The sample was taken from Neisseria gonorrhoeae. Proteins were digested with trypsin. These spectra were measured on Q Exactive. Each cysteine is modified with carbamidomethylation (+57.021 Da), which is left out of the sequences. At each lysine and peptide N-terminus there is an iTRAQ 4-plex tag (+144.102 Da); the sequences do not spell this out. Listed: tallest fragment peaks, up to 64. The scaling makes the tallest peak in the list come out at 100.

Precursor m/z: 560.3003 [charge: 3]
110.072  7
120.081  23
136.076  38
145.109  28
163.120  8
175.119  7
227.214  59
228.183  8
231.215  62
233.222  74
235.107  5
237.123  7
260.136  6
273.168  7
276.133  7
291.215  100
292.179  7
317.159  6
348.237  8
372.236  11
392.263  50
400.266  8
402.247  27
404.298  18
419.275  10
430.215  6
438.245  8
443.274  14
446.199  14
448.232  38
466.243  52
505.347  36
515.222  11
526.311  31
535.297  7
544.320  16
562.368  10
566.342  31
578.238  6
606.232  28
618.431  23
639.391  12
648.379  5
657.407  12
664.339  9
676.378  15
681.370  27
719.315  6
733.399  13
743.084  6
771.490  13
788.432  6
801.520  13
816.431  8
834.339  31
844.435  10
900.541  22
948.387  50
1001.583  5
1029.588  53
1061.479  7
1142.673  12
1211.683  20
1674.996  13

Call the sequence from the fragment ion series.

The precursor appears at m/z 560.3003 with charge 3+; its neutral mass is 1677.879 Da.

y-ion ladder, read starting at the C-terminus, from H2O plus a proton (19.018):
y1 291.215: +272.197 = K(+144.10)
y2 392.263: +101.048 = T
y3 505.347: +113.084 = L/I
y4 618.431: +113.084 = L/I
Step from the final y ion to the whole peptide (MH+): 1060.46 = an unresolved gap

b fragments, read from the N-terminus, starting with one proton (1.007):
b1 260.136: +259.129 = maybe D, after taking off the terminal +144.10
b2 317.159: +57.023 = G
b3 446.199: +129.040 = E
b4 606.232: +160.033 = C(+57.02)
b5 719.315: +113.083 = L/I
b6 834.339: +115.024 = D
b7 948.387: +114.048 = N
b8 1061.479: +113.092 = L/I

From these steps alone: [gap 259.129]GECLDNLLLTK. L = Leu or Ile.

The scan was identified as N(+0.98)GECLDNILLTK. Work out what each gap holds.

- (+144.10)-N(+0.98): calculated 259.129, observed 259.129
Peptide mass: 1677.885 Da (calculated).

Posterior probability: 0.99
Peaks accounted for: 145.11: tag ion, 260.14: b1, 291.22: y1, 317.16: b2, 392.26: y2, 446.20: b3, 505.35: y3, 578.24: a4, 606.23: b4, 618.43: y4, 719.32: b5, 834.34: b6, 948.39: b7, 1061.48: b8